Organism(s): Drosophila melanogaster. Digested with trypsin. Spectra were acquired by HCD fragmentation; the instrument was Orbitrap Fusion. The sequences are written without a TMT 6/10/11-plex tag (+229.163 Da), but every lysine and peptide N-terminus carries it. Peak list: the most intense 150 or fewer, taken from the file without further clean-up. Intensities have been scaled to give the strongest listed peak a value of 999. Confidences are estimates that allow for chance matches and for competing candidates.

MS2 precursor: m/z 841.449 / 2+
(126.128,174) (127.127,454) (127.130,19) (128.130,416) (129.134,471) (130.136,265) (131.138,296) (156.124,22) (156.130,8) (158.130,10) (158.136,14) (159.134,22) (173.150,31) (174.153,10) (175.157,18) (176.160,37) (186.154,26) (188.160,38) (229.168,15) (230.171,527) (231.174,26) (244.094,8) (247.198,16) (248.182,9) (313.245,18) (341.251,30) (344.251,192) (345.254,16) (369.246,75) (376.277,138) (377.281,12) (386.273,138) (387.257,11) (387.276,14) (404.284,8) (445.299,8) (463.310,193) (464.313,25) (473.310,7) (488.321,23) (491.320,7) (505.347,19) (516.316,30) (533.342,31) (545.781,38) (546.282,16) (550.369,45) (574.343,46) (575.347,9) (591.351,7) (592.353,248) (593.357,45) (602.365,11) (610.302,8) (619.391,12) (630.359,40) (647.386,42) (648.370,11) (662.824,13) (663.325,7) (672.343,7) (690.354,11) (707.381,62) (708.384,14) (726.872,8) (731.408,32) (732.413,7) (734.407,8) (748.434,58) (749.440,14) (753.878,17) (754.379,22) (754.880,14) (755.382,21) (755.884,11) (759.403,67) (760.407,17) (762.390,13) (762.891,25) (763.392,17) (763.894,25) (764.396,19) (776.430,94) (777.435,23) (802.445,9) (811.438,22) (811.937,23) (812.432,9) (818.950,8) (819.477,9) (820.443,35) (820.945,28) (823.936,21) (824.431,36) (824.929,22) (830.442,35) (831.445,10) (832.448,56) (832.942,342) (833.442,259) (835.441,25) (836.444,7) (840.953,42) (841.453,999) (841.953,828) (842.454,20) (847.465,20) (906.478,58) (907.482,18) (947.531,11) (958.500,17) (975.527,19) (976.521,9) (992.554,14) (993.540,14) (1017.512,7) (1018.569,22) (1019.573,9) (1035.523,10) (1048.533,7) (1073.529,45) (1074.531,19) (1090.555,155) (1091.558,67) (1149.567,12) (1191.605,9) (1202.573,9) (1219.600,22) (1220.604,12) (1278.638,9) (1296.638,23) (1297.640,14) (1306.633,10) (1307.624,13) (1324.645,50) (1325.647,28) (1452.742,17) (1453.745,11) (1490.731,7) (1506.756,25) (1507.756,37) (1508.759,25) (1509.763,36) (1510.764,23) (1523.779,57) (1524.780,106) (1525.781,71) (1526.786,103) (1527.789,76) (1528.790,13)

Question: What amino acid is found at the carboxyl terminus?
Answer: Lysine (K).

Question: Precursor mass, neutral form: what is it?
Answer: A neutral mass of 1680.883 Da follows from (m/z − 1.00728) × 2.

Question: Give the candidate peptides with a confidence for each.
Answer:
1) RFNEAQDESK (99%)

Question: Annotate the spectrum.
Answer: reporter ion (126.128), reporter ion (127.127), reporter ion (127.130), reporter ion (128.130), reporter ion (129.134), reporter ion (130.136), reporter ion (131.138), intact tag (230.171), intact tag isotope (231.174), internal NE (244.094), y1 (376.277), y1 isotope (377.281), b1 (386.273), b1 isotope (387.276), y2-H2O (445.299), y2 (463.310), y2 isotope (464.313), a2 (505.347), b2-NH3 (516.316), b2 (533.342), b7++ (545.781), b7++ isotope (546.282), y3-H2O (574.343), y3-H2O isotope (575.347), y3 (592.353), y3 isotope (593.357), b8++ (610.302), a3 (619.391), b3-NH3 (630.359), b3 (647.386), y4-NH3 (690.354), y4 (707.381), y4 isotope (708.384), a4 (748.434), a4 isotope (749.440), b4-NH3 (759.403), b4-NH3 isotope (760.407), b4 (776.430), b4 isotope (777.435), a5 (819.477), b5-NH3 (830.442), b5-NH3 isotope (831.445), p-H2O++ (832.448), p-NH3++ (832.942), p-NH3++ isotope (833.442), y5 (835.441), y5 isotope (836.444), p++ (841.453), p++ isotope (841.953), p++ 2nd isotope (842.454), b5 (847.465), y6 (906.478), y6 isotope (907.482), a6 (947.531), b6-NH3 (958.500), b6 (975.527), y7-H2O (1017.512), y7 (1035.523), b7-NH3 (1073.529), b7-NH3 isotope (1074.531), b7 (1090.555), b7 isotope (1091.558), y8 (1149.567), a8 (1191.605), b8-NH3 (1202.573), b8 (1219.600), b8 isotope (1220.604), a9 (1278.638), y9 (1296.638), y9 isotope (1297.640), b9 (1306.633)